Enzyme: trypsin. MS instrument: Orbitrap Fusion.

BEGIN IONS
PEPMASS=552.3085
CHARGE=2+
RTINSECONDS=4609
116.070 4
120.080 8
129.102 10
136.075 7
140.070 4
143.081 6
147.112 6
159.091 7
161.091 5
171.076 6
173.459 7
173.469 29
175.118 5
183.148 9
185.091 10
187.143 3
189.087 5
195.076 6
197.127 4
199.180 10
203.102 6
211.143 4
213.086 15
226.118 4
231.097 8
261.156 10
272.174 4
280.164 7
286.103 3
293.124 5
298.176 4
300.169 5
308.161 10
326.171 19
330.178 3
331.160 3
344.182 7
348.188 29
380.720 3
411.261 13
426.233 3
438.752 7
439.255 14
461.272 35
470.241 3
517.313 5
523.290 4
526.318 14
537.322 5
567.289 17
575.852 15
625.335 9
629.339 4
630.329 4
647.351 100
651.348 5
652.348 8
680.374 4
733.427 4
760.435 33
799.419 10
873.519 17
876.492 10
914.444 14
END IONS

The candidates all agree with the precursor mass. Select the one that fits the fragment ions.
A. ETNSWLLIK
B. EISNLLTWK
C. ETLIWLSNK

C.

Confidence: 99%
Explained peaks:
  129.102 y1-H2O
  147.112 y1
  159.091 imm(W)
  203.102 a2
  213.086 b2-H2O
  231.097 b2
  261.156 y2
  272.174 int IW-CO
  300.169 int IW
  326.171 b3-H2O
  330.178 y3-H2O
  331.160 y3-NH3
  344.182 b3
  348.188 y3
  380.720 y6++
  439.255 b4-H2O
  461.272 y4
  625.335 b5-H2O
  629.339 y5-H2O
  630.329 y5-NH3
  647.351 y5
  760.435 y6
  873.519 y7